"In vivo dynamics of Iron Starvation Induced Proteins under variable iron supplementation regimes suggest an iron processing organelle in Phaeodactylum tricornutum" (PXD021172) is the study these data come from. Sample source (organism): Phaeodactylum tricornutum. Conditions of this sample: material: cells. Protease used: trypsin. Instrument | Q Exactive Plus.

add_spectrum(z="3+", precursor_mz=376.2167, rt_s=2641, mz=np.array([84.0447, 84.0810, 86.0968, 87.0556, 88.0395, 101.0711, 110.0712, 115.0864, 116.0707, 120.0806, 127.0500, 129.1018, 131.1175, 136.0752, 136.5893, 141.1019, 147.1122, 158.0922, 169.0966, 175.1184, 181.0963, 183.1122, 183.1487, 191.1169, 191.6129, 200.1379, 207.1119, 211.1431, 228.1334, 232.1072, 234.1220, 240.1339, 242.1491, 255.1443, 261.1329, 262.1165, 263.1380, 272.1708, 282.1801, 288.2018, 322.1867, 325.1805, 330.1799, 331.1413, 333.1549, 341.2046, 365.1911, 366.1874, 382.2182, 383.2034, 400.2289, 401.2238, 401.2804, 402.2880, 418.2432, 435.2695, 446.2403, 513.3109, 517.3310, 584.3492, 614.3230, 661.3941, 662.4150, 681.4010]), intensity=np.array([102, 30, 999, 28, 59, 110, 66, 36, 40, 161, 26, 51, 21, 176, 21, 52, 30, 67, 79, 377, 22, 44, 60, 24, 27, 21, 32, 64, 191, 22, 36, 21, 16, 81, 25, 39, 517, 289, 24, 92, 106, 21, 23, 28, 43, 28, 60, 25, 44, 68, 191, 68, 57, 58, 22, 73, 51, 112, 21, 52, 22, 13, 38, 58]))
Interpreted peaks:
175.1184  y1 +R
272.1708  y2 +P
136.5893  y2++
400.2289  y3 +Q
513.3109  y4 +I
584.3492  y5 +A
681.4010  y6 +P
341.2046  y6++
228.1334  b2 +LN
446.2403  b4 +FA
614.3230  b6 +PA
158.0922  y1-NH3
255.1443  y2-NH3
382.2182  y3-H2O
383.2034  y3-NH3
200.1379  a2
418.2432  a4
141.1019  internal AP-CO
169.0966  internal AP
234.1220  internal NF-CO
240.1339  internal APA
242.1491  internal IQ
262.1165  internal NF
282.1801  internal PAI
333.1549  internal NFA
84.0447  Q-NH3 immonium
86.0968  L/I immonium
87.0556  N immonium
101.0711  Q immonium
120.0806  F immonium
Best candidate: LNFAPAIQPR, very strong
Error: -1.1 ppm | Matched intensity: 62% | Cleavages seen: 7 of 9 | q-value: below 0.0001 | Source protein: Photosystem I P700 chlorophyll a apoprotein A1 (psaA, A0T0L9) | Neutral mass: 1125.628 Da